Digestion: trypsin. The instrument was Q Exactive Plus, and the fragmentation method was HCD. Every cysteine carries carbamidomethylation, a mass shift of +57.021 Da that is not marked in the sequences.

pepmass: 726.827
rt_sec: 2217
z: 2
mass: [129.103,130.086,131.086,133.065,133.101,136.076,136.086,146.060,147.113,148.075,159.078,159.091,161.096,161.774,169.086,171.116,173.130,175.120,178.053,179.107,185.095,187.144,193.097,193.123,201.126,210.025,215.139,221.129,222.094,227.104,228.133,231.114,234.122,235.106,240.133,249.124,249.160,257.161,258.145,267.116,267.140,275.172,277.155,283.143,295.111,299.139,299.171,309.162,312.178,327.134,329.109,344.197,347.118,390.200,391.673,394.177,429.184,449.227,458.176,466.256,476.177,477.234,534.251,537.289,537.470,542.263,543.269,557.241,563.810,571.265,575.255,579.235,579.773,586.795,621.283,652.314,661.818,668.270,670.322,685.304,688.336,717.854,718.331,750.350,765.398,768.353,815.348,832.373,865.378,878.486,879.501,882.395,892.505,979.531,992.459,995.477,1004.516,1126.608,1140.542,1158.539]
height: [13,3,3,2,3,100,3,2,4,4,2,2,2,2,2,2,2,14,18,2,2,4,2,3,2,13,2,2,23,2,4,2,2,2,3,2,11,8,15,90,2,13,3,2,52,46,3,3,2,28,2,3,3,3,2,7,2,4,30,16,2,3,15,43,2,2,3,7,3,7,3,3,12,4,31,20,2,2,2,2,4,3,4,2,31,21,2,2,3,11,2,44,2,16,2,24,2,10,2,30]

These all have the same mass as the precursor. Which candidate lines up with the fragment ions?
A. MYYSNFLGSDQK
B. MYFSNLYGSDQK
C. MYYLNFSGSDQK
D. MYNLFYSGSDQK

C: MYYLNFSGSDQK. b and y ions matched in the spectrum: 10 for A, 8 for B, 16 for C and 10 for D.

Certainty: 99%
Fragment annotation: 129.103 -> y1-H2O, 130.086 -> y1-NH3, 136.076 -> imm Y, 147.113 -> y1, 228.133 -> LN internal, 235.106 -> FS internal, 249.160 -> YL-CO internal, 257.161 -> y2-H2O, 258.145 -> y2-NH3, 267.116 -> a2, 275.172 -> y2, 277.155 -> YL internal, 295.111 -> b2, 347.118 -> SGSD internal, 390.200 -> y3, 458.176 -> b3, 477.234 -> y4, 534.251 -> y5, 571.265 -> b4, 579.773 -> y10++, 621.283 -> y6, 668.270 -> b5-NH3, 685.304 -> b5, 750.350 -> y7-H2O, 768.353 -> y7, 815.348 -> b6-NH3, 832.373 -> b6, 865.378 -> y8-NH3, 882.395 -> y8, 995.477 -> y9, 1140.542 -> y10-H2O, 1158.539 -> y10
Probable second peptide in the scan: YYFTIIDAPGHR, charge 2, m/z 726.87; its peaks: 175.120 -> y1, 312.178 -> y2, 327.134 -> b2, 466.256 -> y4, 537.289 -> y5, 575.255 -> b4, 652.314 -> y6, 688.336 -> b5, 765.398 -> y7, 878.486 -> y8, 979.531 -> y9, 1126.608 -> y10